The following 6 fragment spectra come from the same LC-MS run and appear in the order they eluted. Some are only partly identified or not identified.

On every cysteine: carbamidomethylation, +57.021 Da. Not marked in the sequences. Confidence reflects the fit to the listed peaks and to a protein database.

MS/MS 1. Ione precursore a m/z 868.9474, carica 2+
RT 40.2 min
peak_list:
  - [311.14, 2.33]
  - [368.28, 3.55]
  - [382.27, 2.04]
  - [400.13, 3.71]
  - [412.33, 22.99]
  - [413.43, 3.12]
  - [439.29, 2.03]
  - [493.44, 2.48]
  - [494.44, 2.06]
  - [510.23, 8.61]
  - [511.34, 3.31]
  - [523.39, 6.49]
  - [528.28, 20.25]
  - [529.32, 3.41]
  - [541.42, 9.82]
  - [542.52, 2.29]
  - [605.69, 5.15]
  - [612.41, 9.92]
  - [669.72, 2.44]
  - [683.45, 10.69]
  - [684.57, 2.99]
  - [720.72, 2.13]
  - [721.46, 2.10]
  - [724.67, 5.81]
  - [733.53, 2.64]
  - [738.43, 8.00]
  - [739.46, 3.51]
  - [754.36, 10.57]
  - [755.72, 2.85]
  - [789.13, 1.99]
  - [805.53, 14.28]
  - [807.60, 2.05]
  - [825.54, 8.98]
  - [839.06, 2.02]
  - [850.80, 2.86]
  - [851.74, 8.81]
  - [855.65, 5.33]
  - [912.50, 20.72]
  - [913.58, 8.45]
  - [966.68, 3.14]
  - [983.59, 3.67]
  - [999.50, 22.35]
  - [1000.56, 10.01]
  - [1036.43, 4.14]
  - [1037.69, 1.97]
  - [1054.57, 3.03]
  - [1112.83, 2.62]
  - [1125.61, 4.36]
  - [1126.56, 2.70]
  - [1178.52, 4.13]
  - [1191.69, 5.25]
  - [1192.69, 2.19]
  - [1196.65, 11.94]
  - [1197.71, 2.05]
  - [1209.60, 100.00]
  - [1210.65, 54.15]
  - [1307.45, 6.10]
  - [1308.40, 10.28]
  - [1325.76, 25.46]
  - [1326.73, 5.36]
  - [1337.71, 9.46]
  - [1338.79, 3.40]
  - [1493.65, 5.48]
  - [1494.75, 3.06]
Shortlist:
  AAEQQPISGTAAAEPAPK: confident, 99%
Bond coverage: 12 of 17
Fragment matches: 1209.60 -> y13, 1210.65 -> y13 13C, 1325.76 -> b14, 412.33 -> y4, 999.50 -> y11, 912.50 -> y10, 528.28 -> b5, 1196.65 -> b13, 683.45 -> y7, 754.36 -> y8, 1000.56 -> y11 13C, 612.41 -> y6, 541.42 -> y5, 1337.71 -> y14, 825.54 -> b8, 510.23 -> b5-18, 913.58 -> y10 13C, 738.43 -> b7, 523.39 -> y5-18, 1493.65 -> b16, 1326.73 -> b14 13C, 855.65 -> y9, 1191.69 -> y13-18, 1125.61 -> b12, 400.13 -> b4, 983.59 -> b10, 739.46 -> b7 13C, 529.32 -> b5 13C, 1338.79 -> y14 13C, 413.43 -> y4 13C, 1494.75 -> b16 13C, 1054.57 -> b11, 684.57 -> y7 13C, 1126.56 -> b12 13C, 733.53 -> y15(2+), 542.52 -> y5 13C, 721.46 -> b7-17, 1197.71 -> b13 13C, 382.27 -> b4-18

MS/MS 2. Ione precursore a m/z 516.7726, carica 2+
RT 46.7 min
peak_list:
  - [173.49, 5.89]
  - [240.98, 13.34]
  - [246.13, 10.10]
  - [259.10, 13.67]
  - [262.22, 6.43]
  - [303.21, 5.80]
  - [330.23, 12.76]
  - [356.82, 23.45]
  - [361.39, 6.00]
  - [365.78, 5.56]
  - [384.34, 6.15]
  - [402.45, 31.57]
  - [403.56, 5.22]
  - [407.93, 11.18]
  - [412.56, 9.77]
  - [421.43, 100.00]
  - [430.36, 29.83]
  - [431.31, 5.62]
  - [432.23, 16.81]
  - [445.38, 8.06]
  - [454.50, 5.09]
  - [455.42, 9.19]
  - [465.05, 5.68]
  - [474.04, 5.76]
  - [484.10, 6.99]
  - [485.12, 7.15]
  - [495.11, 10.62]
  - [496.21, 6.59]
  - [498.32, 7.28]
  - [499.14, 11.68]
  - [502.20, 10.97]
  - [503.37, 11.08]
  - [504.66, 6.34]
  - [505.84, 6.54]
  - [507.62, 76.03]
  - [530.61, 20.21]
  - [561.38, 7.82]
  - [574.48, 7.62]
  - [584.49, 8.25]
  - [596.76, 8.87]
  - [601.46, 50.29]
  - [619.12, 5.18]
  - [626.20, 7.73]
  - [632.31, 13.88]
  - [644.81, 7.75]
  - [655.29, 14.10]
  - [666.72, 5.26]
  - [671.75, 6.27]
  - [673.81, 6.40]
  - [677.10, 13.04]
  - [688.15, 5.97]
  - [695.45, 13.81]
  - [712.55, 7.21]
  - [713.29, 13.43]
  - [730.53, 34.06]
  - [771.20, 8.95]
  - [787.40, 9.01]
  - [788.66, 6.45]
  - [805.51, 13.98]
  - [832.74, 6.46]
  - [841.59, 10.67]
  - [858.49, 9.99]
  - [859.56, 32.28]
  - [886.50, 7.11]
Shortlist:
  [Acetyl]-MEEAKGVVK: probable, 90%
Bond coverage: 7 of 8
Species: Phaseolus vulgaris
Fragment matches: 421.43 -> y8-18(2+), 507.62 -> parent-18(2+), 601.46 -> y6, 730.53 -> y7, 859.56 -> y8, 402.45 -> y4, 430.36 -> y8(2+), 432.23 -> b3, 503.37 -> b4, 841.59 -> y8-18, 246.13 -> y2, 858.49 -> a8, 787.40 -> b7, 584.49 -> y6-17, 712.55 -> y7-18, 886.50 -> b8, 384.34 -> y4-18, 303.21 -> b2, 365.78 -> y7(2+), 403.56 -> y4 13C

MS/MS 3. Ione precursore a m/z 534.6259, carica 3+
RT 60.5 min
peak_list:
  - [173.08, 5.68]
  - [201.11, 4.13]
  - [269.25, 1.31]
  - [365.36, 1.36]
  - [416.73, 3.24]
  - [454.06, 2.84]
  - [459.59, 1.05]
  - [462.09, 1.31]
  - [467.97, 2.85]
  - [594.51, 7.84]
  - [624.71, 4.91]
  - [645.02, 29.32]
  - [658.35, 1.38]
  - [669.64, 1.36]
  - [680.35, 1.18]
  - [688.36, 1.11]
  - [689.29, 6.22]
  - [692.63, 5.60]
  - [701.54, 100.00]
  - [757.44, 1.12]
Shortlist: unknown

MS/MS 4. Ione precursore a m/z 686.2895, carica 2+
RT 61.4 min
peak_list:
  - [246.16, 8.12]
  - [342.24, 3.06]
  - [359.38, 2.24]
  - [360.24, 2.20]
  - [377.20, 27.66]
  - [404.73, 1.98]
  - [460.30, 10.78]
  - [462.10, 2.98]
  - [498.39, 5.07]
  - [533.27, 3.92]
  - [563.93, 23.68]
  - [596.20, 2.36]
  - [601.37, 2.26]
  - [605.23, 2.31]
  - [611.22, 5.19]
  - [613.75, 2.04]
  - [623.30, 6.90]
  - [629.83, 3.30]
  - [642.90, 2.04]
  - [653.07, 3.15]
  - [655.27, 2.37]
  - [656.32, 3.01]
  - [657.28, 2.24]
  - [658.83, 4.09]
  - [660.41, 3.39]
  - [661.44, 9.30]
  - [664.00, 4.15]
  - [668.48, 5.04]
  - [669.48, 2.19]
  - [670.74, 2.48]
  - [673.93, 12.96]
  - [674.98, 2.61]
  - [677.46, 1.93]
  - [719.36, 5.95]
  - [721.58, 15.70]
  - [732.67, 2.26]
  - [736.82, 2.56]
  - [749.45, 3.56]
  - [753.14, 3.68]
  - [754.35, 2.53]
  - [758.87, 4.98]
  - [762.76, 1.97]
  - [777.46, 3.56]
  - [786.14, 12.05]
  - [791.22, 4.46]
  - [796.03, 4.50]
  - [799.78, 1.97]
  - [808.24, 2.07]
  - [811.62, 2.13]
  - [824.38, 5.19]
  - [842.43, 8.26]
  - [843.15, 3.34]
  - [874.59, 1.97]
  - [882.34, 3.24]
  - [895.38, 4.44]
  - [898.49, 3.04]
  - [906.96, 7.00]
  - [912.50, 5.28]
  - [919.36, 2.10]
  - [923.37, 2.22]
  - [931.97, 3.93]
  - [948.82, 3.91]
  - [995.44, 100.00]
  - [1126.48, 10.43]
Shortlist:
  NMMPSGMYPGMR: confident, 99%
Bond coverage: 5 of 11
Fragment matches: 995.44 -> y9, 377.20 -> b3, 563.93 -> y10(2+), 460.30 -> y4, 1126.48 -> y10, 246.16 -> b2, 623.30 -> y5, 912.50 -> b8, 895.38 -> b8-17, 533.27 -> a5, 749.45 -> b7, 898.49 -> y8, 601.37 -> b6-17

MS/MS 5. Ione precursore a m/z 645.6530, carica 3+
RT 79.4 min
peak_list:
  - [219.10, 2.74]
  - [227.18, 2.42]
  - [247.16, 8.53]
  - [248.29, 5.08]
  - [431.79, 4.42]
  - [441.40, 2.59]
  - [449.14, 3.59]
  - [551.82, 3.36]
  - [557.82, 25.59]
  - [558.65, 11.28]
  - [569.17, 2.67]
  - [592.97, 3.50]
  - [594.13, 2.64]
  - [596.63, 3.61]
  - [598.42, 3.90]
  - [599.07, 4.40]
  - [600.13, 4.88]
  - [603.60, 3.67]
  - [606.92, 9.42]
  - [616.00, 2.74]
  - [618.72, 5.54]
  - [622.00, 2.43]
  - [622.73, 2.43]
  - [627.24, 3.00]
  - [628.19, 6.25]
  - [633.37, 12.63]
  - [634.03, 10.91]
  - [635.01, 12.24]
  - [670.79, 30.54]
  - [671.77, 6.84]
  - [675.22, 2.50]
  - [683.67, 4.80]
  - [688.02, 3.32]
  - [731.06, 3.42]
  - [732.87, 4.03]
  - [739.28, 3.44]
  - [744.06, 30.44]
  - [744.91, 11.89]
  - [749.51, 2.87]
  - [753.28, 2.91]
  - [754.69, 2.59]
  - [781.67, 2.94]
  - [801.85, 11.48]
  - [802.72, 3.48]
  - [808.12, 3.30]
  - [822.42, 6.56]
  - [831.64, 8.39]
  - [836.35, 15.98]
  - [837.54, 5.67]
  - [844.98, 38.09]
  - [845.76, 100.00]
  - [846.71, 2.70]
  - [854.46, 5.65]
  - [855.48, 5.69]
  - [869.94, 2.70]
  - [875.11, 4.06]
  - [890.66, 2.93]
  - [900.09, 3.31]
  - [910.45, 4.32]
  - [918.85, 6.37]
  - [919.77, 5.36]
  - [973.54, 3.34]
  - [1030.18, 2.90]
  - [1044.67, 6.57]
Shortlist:
  VFSDFGSPSIFDRAFSR: likely, 80%
Fragment matches: 844.98 -> y15(2+), 670.79 -> y12(2+), 744.06 -> y13(2+), 557.82 -> y15-18(3+), 836.35 -> y15-17(2+) or y15-18(2+), 801.85 -> y14(2+), 247.16 -> b2, 598.42 -> y10(2+), 449.14 -> b4, 219.10 -> a2

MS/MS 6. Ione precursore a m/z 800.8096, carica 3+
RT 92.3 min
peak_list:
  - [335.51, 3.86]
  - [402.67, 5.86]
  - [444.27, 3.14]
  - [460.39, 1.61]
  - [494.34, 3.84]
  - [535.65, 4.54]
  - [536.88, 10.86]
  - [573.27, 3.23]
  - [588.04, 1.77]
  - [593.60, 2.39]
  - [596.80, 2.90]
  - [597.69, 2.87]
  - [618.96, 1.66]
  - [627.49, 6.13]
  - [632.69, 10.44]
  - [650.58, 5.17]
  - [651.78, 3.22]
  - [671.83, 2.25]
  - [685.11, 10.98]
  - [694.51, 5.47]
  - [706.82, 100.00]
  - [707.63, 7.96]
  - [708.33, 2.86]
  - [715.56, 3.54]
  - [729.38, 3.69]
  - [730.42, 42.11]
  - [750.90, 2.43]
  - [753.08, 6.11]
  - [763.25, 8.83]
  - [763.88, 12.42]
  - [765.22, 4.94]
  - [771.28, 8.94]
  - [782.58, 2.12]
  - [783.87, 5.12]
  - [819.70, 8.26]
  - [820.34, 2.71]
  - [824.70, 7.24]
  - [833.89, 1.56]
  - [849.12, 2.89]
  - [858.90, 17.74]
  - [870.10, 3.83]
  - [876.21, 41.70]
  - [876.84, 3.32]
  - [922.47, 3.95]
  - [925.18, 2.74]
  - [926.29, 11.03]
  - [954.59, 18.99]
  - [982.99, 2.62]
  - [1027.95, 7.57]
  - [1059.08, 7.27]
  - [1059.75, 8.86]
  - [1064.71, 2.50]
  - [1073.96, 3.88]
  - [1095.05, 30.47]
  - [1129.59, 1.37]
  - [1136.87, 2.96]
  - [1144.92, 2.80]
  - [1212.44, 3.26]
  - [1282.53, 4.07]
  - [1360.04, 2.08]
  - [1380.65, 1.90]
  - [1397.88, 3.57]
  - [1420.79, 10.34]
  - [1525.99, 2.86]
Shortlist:
  VLAPLGVLLPNGLGLNVDGKDIGR: probable, 90%
Bond coverage: 6 of 23
Fragment matches: 706.82 -> y21(3+), 730.42 -> y22(3+), 876.21 -> y17(2+), 1095.05 -> y22(2+), 771.28 -> b16(2+), 763.25 -> y15(2+) or b8, 819.70 -> y16(2+), 1059.08 -> y21(2+), 650.58 -> b7, 494.34 -> b5

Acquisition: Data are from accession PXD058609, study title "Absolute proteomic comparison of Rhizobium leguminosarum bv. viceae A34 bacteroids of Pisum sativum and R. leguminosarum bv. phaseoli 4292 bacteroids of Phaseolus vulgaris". Bacteroids purified from nodules, proteins acetone-precipitated, reduced, alkylated, digested with trypsin/Lys-C, spiked with Hi3 Phos B standard; nanoACQUITY UPLC 100 min gradient, LTQ-Orbitrap. Sample details: material: root nodule bacteroids. Proteolysis: trypsin. Spectra were acquired by CID fragmentation; the instrument was LTQ Orbitrap. Fragment tolerance: 0.5 m/z.